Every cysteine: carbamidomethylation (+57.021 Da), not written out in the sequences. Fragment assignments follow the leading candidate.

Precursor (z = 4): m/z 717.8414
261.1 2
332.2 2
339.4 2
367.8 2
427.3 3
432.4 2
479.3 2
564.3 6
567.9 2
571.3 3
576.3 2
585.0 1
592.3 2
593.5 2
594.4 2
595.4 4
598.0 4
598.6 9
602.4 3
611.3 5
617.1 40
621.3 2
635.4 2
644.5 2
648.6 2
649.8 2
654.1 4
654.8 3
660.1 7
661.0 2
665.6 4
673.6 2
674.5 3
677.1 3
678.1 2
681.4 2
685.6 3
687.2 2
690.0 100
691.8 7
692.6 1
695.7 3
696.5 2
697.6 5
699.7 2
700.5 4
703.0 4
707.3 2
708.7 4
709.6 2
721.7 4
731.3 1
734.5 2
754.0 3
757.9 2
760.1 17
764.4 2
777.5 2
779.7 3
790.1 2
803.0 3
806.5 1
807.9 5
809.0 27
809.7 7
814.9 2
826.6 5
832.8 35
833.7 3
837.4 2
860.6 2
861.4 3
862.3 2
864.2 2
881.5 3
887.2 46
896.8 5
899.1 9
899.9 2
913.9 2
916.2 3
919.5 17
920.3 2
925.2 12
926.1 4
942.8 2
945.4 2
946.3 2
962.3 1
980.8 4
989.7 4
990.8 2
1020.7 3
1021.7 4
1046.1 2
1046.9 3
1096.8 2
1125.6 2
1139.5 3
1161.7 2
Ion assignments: -
First choice: no peptide assigned
Measured neutral mass: 2867.336 Da

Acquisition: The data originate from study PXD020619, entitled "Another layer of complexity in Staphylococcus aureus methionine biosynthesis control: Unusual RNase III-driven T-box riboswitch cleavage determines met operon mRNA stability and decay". The sample material stems from Staphylococcus aureus subsp. aureus str. Newman. The peptides result from digestion with trypsin. Fragmentation method: CID. Fragment masses are of low resolution, good to about 0.5 m/z.